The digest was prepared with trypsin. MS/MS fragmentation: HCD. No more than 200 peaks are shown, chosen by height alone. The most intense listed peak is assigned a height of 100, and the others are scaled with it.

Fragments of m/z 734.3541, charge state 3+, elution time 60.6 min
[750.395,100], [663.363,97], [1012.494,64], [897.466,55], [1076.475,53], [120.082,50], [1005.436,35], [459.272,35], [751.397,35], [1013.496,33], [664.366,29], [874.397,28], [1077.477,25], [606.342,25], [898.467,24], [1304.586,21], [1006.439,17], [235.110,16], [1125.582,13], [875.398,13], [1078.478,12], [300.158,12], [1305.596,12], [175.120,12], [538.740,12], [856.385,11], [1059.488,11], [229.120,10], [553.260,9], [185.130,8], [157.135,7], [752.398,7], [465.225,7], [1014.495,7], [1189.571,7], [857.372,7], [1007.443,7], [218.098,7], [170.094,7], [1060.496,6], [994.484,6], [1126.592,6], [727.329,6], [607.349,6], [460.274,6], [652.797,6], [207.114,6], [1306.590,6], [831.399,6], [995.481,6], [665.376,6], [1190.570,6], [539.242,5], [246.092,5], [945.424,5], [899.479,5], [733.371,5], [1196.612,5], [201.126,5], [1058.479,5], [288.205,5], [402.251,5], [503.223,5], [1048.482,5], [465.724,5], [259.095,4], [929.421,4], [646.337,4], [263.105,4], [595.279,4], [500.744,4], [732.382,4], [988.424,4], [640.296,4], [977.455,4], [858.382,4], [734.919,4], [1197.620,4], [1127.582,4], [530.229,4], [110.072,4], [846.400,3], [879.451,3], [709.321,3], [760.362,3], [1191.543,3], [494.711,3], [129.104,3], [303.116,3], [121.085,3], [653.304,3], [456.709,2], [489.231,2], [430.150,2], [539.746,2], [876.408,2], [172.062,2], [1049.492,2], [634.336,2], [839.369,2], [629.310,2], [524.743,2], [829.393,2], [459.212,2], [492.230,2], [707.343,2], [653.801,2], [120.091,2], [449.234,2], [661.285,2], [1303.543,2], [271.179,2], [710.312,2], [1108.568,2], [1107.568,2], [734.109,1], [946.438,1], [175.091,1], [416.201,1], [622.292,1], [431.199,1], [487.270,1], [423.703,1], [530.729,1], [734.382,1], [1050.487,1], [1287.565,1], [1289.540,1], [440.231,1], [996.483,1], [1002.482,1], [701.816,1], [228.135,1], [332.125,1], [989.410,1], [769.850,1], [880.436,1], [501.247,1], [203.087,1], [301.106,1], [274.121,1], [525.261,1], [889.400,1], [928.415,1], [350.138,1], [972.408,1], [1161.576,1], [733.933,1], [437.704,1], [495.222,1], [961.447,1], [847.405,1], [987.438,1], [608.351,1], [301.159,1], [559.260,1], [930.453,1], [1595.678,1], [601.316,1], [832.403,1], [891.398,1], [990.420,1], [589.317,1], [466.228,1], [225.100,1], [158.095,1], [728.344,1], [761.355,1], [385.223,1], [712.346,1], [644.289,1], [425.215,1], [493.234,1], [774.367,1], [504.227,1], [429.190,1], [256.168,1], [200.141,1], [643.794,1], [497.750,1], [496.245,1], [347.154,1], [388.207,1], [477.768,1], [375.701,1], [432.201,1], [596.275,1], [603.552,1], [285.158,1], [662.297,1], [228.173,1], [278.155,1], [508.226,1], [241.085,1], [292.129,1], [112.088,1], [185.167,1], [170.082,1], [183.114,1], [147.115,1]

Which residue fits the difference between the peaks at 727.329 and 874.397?
Gap of 147.068 observed, consistent with residue mass 147.068 for phenylalanine (F).

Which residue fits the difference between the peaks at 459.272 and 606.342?
The peaks are 147.070 apart, matching phenylalanine (F) with residue mass 147.068.

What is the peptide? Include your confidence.
NMGLHSSFMALDFSGFGNLR
Chance of being right: 99%

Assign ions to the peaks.
175.120 y1; 288.205 y2; 402.251 y3; 459.272 y4; 606.342 y5; 663.363 y6; 750.395 y7; 375.701 y7 2+; 897.466 y8; 449.234 y8 2+; 1012.494 y9; 1125.582 y10; 1196.612 y11; 246.092 b2; 303.116 b3; 416.201 b4; 553.260 b5; 640.296 b6; 727.329 b7; 874.397 b8; 437.704 b8 2+; 1005.436 b9; 503.223 b9 2+; 1076.475 b10; 538.740 b10 2+; 1189.571 b11; 595.279 b11 2+; 1304.586 b12; 652.797 b12 2+; 769.850 b14 2+; 158.095 y1-NH3; 271.179 y2-NH3; 385.223 y3-NH3; 589.317 y5-NH3; 646.337 y6-NH3; 732.382 y7-H2O; 879.451 y8-H2O; 880.436 y8-NH3; 440.231 y8-H2O 2+; 994.484 y9-H2O; 497.750 y9-H2O 2+; 1107.568 y10-H2O; 709.321 b7-H2O; 856.385 b8-H2O; 857.372 b8-NH3; 429.190 b8-NH3 2+; 494.711 b9-NH3 2+; 530.229 b10-NH3 2+; 1287.565 b12-NH3; 643.794 b12-H2O 2+; 644.289 b12-NH3 2+; 891.398 b17-H2O 2+; 218.098 a2; 388.207 a4; 525.261 a5; 846.400 a8; 1048.482 a10; 728.344 precursor-H2O 3+; 157.135 int. AL-CO; 175.091 int. MA-CO; 185.130 int. AL; 200.141 int. NL-CO; 201.126 int. LD-CO; 203.087 int. MA; 207.114 int. SF-CO; 225.100 int. HS; 228.135 int. NL; 229.120 int. LD; 235.110 int. SF; 263.105 int. DF; 274.121 int. FSG-H2O; 285.158 int. GNL; 292.129 int. FSG; 300.158 int. ALD; 332.125 int. DFS-H2O; 350.138 int. DFS; 425.215 int. LHSS; 431.199 int. MALD; 110.072 H immonium; 112.088 R-NH3 immonium; 120.082 F immonium; 121.085 F immonium iso1; 301.159 int. ALD iso1; 432.201 int. MALD iso1; 460.274 y4 iso1; 530.729 b10-NH3 2+ iso1; 539.242 b10 2+ iso1; 539.746 b10 2+ iso2; 607.349 y5 iso1; 608.351 y5 iso2; 653.304 b12 2+ iso1; 653.801 b12 2+ iso2; 664.366 y6 iso1; 751.397 y7 iso1; 752.398 y7 iso2; 847.405 a8 iso1; 858.382 b8-NH3 iso1; 875.398 b8 iso1; 876.408 b8 iso2; 898.467 y8 iso1; 899.479 y8 iso2; 995.481 y9-H2O iso1; 996.483 y9-H2O iso2; 1006.439 b9 iso1; 1007.443 b9 iso2; 1013.496 y9 iso1; 1014.495 y9 iso2; 1049.492 a10 iso1; 1050.487 a10 iso2; 1077.477 b10 iso1; 1078.478 b10 iso2; 1108.568 y10-H2O iso1; 1126.592 y10 iso1; 1190.570 b11 iso1; 1197.620 y11 iso1; 1305.596 b12 iso1; 1306.590 b12 iso2

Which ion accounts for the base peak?
You are looking at y7 at m/z 750.395, which corresponds to the last 7 residues (SGFGNLR), charge 1+.

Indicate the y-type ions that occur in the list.
y1, y2, y3, y4, y5, y6, y7, y8, y9, y10 and y11.

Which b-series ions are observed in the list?
b2, b3, b4, b5, b6, b7, b8, b9, b10, b11, b12 and b14.

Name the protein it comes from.
Transforming growth factor beta activator LRRC33 (NRROS, Q86YC3), residues 520 to 539.